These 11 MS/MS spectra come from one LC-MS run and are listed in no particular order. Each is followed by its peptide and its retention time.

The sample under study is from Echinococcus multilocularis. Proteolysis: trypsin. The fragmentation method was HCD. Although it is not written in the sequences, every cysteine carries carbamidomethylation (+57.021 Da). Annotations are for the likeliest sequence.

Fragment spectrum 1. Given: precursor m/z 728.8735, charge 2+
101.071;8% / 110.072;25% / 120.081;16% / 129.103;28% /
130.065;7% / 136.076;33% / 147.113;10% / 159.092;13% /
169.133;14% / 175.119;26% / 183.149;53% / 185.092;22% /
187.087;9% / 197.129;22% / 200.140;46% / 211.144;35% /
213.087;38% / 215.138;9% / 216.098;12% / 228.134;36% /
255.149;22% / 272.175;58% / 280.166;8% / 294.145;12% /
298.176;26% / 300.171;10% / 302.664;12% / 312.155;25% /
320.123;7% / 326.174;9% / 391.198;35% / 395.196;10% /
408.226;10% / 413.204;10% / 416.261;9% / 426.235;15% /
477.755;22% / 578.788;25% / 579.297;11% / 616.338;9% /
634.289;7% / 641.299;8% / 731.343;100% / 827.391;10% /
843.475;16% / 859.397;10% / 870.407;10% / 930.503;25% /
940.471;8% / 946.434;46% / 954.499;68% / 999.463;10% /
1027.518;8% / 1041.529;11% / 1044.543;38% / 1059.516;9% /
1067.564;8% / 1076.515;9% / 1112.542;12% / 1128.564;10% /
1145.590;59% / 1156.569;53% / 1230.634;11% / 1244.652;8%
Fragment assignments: 175.119 y1, 416.261 y3, 616.338 y5, 843.475 y7, 930.503 y8, 1044.543 y9, 1145.590 y10, 1244.652 y11, 213.087 b2, 312.155 b3, 413.204 b4, 1027.518 y9-NH3, 1128.564 y10-NH3, 294.145 b3-H2O, 395.196 b4-H2O, 185.092 a2, 280.166 int(PVT-H2O), 298.176 int(PVT), 101.071 immonium Q
Likeliest peptide: DPVTNSINAEQLR - 99%
tR = 27.6 min

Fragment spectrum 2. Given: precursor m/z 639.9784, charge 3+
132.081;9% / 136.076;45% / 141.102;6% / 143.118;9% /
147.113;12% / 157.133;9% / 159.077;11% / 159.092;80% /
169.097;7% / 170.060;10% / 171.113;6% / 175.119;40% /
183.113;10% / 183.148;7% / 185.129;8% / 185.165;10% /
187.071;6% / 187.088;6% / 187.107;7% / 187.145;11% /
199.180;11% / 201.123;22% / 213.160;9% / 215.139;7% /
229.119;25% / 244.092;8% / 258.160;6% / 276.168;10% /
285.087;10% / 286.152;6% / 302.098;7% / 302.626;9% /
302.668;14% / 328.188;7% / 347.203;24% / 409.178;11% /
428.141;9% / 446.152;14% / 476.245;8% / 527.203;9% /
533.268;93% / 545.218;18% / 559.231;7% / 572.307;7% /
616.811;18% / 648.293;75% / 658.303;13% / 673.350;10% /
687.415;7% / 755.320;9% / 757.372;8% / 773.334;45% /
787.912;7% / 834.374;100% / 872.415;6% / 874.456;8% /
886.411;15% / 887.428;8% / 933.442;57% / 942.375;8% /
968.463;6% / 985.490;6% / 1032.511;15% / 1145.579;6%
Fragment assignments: 175.119 y1, 276.168 y2, 347.203 y3, 476.245 y4, 533.268 y5, 648.293 y6, 834.374 y7, 933.442 y8, 1032.511 y9, 229.119 b2, 328.188 b3, 658.303 b7, 773.334 b8, 886.411 b9, 985.490 b10, 258.160 y2-H2O, 409.178 y7-NH3^2+, 755.320 b8-H2O, 201.123 a2, 159.077 int(DA-CO), 185.165 int(IV-CO), 187.071 int(DA), 213.160 int(IV), 302.098 int(DAD), 159.092 immonium W
Likeliest peptide: IDVGSDADIVVWDGEATR - 99%
tR = 37.3 min

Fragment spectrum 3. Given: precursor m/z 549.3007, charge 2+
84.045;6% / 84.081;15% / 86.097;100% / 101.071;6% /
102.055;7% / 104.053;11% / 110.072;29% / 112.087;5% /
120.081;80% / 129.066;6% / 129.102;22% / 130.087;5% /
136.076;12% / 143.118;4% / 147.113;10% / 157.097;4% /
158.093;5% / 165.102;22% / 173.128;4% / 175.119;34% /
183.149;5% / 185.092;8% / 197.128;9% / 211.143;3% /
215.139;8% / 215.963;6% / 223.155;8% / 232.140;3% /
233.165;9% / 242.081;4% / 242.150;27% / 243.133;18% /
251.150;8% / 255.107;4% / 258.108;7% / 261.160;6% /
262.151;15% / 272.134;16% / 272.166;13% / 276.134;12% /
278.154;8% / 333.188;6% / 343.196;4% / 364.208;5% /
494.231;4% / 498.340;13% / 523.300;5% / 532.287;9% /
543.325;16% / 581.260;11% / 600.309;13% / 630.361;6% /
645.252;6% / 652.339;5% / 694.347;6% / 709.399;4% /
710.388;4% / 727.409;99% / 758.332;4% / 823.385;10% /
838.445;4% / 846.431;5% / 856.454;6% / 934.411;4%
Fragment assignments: 175.119 y1, 232.140 y2, 333.188 y3, 543.325 y5, 272.166 y5^2+, 630.361 y6, 727.409 y7, 364.208 y7^2+, 856.454 y8, 129.066 b2, 242.150 b3, 158.093 y1-NH3, 709.399 y7-H2O, 710.388 y7-NH3, 838.445 y8-H2O, 101.071 a2, 157.097 int(PS-CO), 183.149 int(PI-CO), 185.092 int(PS), 197.128 int(IT-H2O), 211.143 int(PI), 215.139 int(IT), 243.133 int(LE), 84.045 immonium E-H2O, 86.097 immonium L/I, 102.055 immonium E, 112.087 immonium R-NH3
Likeliest peptide: GALEPSPITGR - 99%
Probable co-eluting peptide: FQEISSEMK/2 at m/z 549.76, with 147.113 y1, 276.134 b2, 278.154 y2, 494.231 y4, 581.260 y5, 694.347 y6, 823.385 y7
tR = 22.8 min

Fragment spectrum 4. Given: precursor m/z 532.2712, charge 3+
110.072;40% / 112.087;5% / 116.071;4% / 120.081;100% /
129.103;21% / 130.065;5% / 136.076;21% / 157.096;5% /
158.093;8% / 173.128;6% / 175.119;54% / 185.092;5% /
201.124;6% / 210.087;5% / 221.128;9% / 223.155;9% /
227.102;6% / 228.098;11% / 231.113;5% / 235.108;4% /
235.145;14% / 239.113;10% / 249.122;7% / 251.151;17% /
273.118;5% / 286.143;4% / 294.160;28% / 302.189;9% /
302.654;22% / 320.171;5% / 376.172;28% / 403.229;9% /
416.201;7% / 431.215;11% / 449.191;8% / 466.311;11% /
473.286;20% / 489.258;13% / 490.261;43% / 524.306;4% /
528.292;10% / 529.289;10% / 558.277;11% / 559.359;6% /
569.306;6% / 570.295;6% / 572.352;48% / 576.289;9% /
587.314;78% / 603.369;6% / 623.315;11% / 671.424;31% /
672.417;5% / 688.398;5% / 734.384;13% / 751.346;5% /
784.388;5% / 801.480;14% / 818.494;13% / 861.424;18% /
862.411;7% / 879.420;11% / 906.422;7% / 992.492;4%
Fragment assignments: 175.119 y1, 403.229 y3, 490.261 y4, 587.314 y5, 294.160 y5^2+, 734.384 y6, 906.422 y8, 239.113 b2, 376.172 b3, 489.258 b4, 576.289 b5, 861.424 b8, 431.215 b8^2+, 158.093 y1-NH3, 273.118 y2-NH3, 569.306 y5-H2O, 416.201 y7-H2O^2+, 558.277 b5-H2O, 157.096 int(PS-CO), 173.128 int(IS-CO), 185.092 int(PS), 201.124 int(IS), 223.155 int(HI-CO), 251.151 int(HI), 110.072 immonium H, 112.087 immonium R-NH3, 120.081 immonium F
Likeliest peptide: THHISIGDFPSIDR - 99%
tR = 29.2 min

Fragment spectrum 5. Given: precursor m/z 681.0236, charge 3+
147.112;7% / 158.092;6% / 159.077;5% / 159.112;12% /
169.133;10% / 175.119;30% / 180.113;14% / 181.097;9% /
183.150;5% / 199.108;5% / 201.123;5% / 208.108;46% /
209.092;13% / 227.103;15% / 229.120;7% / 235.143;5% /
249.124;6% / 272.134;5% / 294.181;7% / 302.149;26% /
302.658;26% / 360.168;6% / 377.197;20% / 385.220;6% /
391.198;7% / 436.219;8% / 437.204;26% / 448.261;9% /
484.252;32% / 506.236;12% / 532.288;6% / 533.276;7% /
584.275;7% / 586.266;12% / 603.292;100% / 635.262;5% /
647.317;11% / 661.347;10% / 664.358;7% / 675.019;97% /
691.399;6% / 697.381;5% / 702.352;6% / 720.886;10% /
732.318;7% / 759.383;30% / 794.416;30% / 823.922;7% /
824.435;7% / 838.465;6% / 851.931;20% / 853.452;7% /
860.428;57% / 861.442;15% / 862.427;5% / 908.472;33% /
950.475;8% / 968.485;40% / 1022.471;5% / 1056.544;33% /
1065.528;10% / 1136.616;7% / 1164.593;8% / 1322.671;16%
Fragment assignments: 175.119 y1, 377.197 y3, 506.236 y4, 603.292 y5, 302.149 y5^2+, 702.352 y6, 759.383 y7, 860.428 y8, 1056.544 y10, 720.886 y13^2+, 794.416 y14^2+, 851.931 y15^2+, 908.472 y16^2+, 158.092 y1-NH3, 360.168 y3-NH3, 586.266 y5-NH3, 208.108 b2-H2O, 209.092 b2-NH3, 436.219 b4-H2O, 437.204 b4-NH3, 584.275 b5-NH3, 853.452 b7-NH3, 968.485 b8-NH3, 484.252 b8-H2O^2+, 1065.528 b9-NH3, 533.276 b9-NH3^2+, 1164.593 b10-NH3, 1322.671 b12-NH3, 661.347 b12-H2O^2+, 823.922 b15-H2O^2+, 824.435 b15-NH3^2+, 675.019 parent-H2O^3+, 159.077 int(TG), 199.108 int(PE-CO), 201.123 int(VT), 227.103 int(PE), 229.120 int(ID), 272.134 int(RD), 385.220 int(IRD), 532.288 int(DFIR)
Likeliest peptide: QPIDFIRDPVTGVPEMAR - 99%
tR = 37.5 min

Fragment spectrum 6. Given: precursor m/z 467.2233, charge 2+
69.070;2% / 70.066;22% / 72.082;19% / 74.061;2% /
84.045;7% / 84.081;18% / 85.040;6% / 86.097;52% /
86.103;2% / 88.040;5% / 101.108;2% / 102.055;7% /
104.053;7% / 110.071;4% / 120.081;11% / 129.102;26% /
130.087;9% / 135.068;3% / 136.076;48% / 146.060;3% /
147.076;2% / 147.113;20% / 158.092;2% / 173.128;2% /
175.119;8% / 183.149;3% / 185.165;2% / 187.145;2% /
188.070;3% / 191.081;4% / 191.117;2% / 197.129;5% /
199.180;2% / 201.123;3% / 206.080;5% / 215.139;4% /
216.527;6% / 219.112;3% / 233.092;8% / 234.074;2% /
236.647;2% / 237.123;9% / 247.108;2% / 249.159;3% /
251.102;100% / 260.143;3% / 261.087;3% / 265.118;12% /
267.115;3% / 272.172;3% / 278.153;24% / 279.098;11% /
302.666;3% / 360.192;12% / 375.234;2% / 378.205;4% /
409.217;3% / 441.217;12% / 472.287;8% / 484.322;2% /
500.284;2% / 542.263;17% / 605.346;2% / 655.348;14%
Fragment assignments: 147.113 y1, 278.153 y2, 441.217 y3, 542.263 y4, 655.348 y5, 279.098 b2, 129.102 y1-H2O, 130.087 y1-NH3, 260.143 y2-H2O, 261.087 b2-H2O, 88.040 a1, 251.102 a2, 187.145 int(IT-CO), 197.129 int(IT-H2O), 215.139 int(IT), 237.123 int(TY-CO), 247.108 int(TY-H2O), 265.118 int(TY), 360.192 int(YIT-H2O), 378.205 int(YIT), 74.061 immonium T, 84.081 immonium K-NH3, 86.097 immonium L/I, 101.108 immonium K, 104.053 immonium M, 136.076 immonium Y
Likeliest peptide: DYITYMK - 99%
tR = 26.1 min

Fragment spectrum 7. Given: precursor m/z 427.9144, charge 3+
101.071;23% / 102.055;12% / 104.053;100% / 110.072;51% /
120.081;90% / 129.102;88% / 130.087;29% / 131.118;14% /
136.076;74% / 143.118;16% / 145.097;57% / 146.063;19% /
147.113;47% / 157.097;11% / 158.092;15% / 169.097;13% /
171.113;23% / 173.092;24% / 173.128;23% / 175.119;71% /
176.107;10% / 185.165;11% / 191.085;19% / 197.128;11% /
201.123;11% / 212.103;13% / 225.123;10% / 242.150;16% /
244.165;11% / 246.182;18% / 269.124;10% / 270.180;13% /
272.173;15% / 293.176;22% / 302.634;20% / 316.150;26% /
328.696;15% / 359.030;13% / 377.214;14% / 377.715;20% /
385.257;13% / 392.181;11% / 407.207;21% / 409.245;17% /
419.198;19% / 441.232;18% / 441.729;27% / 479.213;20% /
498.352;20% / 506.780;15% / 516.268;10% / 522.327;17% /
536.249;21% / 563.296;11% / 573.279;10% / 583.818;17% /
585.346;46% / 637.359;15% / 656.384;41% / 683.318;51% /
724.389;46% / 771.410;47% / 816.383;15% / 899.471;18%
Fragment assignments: 175.119 y1, 585.346 y5, 293.176 y5^2+, 656.384 y6, 328.696 y6^2+, 771.410 y7, 899.471 y8, 506.780 y9^2+, 171.113 b2, 270.180 b3, 158.092 y1-NH3, 441.232 y8-H2O^2+, 441.729 y8-NH3^2+, 143.118 a2, 101.071 immonium Q
Likeliest peptide: LGVLQDAPNKAR - 99%
Probable co-eluting peptide: MSDIYVK/2 at m/z 428.22, with 147.113 y1, 246.182 y2, 409.245 y3, 522.327 y4, 637.359 y5, 724.389 y6
tR = 20.2 min

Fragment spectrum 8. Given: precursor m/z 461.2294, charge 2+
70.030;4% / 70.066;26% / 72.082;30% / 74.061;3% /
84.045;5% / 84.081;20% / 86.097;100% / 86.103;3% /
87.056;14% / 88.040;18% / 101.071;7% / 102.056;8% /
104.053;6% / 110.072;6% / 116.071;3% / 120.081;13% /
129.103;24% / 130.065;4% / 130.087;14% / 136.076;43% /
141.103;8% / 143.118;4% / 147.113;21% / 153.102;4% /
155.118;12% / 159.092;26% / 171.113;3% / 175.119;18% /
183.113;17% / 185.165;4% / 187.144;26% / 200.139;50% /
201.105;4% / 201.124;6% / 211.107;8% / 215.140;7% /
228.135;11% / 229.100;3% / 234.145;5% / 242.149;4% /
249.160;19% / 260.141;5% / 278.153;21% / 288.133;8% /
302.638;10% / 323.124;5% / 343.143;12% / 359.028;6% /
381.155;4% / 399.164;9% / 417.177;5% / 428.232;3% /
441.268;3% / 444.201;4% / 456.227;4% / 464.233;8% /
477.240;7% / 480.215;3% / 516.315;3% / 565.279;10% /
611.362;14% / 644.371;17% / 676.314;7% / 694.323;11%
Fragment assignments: 147.113 y1, 278.153 y2, 464.233 y3, 565.279 y4, 694.323 y5, 228.135 b2, 129.103 y1-H2O, 130.087 y1-NH3, 260.141 y2-H2O, 676.314 y5-H2O, 211.107 b2-NH3, 87.056 a1, 200.139 a2, 399.164 int(ETW-H2O), 417.177 int(ETW), 74.061 immonium T, 84.045 immonium E-H2O, 84.081 immonium K-NH3, 86.097 immonium L/I, 102.056 immonium E, 104.053 immonium M, 159.092 immonium W
Likeliest peptide: NLETWMK - 99%
tR = 27.7 min

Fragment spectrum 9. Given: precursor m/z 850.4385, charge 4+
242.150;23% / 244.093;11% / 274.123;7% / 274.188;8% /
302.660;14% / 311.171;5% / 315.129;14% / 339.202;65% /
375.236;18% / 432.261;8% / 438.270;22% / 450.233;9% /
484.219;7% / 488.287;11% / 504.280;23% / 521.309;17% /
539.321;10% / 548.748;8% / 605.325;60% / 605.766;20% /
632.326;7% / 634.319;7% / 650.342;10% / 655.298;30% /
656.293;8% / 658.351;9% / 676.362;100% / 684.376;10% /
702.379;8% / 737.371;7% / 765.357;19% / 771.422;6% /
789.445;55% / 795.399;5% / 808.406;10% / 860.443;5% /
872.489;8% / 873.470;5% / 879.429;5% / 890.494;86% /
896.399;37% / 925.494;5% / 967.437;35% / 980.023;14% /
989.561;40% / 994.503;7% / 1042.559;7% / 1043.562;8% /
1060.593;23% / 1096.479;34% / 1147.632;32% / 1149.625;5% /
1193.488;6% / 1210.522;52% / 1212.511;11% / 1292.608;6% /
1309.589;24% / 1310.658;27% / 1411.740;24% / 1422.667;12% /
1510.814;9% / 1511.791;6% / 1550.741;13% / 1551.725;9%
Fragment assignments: 274.188 y2, 375.236 y3, 504.280 y4, 605.325 y5, 676.362 y6, 789.445 y7, 890.494 y8, 989.561 y9, 1060.593 y10, 1147.632 y11, 1411.740 y13, 1510.814 y14, 432.261 b4, 634.319 b6, 765.357 b7, 896.399 b8, 967.437 b9, 484.219 b9^2+, 1096.479 b10, 548.748 b10^2+, 1210.522 b11, 605.766 b11^2+, 1309.589 b12, 655.298 b12^2+, 1422.667 b13, 1550.741 b14, 994.503 b18^2+, 658.351 y6-H2O, 872.489 y8-H2O, 873.470 y8-NH3, 1043.562 y10-NH3, 980.023 y18-H2O^2+, 1193.488 b11-NH3, 242.150 int(LQ), 244.093 int(EN), 315.129 int(AEN), 339.202 int(LQP), 438.270 int(VLQP), 539.321 int(PLQVT), 702.379 int(PLQVTY)
Likeliest peptide: KGFVSDMMAENVLQPLQVTYSAVTLATETVR - 99%
tR = 51.2 min

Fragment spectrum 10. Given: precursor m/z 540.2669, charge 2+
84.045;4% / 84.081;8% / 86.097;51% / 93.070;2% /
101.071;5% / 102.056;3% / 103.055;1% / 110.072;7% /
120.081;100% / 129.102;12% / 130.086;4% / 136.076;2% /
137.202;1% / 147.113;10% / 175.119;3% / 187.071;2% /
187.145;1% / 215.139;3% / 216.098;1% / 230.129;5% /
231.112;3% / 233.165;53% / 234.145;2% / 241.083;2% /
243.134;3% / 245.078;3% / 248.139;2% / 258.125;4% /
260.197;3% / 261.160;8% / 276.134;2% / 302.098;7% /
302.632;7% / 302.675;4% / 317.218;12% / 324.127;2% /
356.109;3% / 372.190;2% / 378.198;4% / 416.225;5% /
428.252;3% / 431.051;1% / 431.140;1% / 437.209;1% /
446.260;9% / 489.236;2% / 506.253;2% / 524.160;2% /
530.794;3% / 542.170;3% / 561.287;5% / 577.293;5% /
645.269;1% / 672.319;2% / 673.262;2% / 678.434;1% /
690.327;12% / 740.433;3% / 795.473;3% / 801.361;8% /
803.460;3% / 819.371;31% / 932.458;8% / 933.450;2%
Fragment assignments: 147.113 y1, 260.197 y2, 317.218 y3, 446.260 y4, 561.287 y5, 690.327 y6, 819.371 y7, 932.458 y8, 261.160 b2, 129.102 y1-H2O, 130.086 y1-NH3, 428.252 y4-H2O, 672.319 y6-H2O, 801.361 y7-H2O, 372.190 b3-H2O, 233.165 a2, 187.071 int(EG), 215.139 int(LE-CO), 243.134 int(LE), 245.078 int(ED), 302.098 int(DEG), 431.140 int(EDEG), 84.045 immonium E-H2O, 84.081 immonium K-NH3, 86.097 immonium L/I, 102.056 immonium E, 120.081 immonium F
Likeliest peptide: FLEEDEGLK - 99%
tR = 24.0 min

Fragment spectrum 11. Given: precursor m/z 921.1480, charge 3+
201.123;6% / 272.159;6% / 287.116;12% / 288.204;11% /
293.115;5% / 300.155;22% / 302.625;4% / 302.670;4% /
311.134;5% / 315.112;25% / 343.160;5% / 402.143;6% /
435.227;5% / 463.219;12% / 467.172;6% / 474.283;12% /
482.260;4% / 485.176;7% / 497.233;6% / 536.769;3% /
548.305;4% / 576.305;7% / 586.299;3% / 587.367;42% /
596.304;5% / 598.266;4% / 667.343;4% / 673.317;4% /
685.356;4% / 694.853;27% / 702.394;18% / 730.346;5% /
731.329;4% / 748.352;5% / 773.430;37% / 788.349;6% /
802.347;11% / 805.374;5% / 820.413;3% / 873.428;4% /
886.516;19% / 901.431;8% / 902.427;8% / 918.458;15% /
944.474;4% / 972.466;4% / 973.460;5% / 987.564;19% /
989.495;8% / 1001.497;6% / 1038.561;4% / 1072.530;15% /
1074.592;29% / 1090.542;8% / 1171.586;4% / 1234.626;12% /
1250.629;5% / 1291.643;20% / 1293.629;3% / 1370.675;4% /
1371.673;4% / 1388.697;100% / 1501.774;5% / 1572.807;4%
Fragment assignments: 288.204 y2, 474.283 y3, 587.367 y4, 702.394 y5, 773.430 y6, 886.516 y7, 987.564 y8, 1074.592 y9, 1234.626 y10, 1291.643 y11, 1388.697 y12, 694.853 y12^2+, 1501.774 y13, 300.155 b3, 463.219 b4, 576.305 b5, 805.374 b7, 918.458 b8, 989.495 b9, 1090.542 b10, 1371.673 y12-NH3, 673.317 b6-H2O, 788.349 b7-NH3, 901.431 b8-NH3, 972.466 b9-NH3, 1072.530 b10-H2O, 272.159 a3, 435.227 a4, 548.305 a5, 201.123 int(TV), 293.115 int(EY), 315.112 int(PGC), 343.160 int(IDN), 402.143 int(PGCS), 902.427 b8-NH3 iso1, 973.460 b9-NH3 iso1
Likeliest peptide: AVEYIDNLATVALPGCSTLADLWLR - 99%
tR = 50.6 min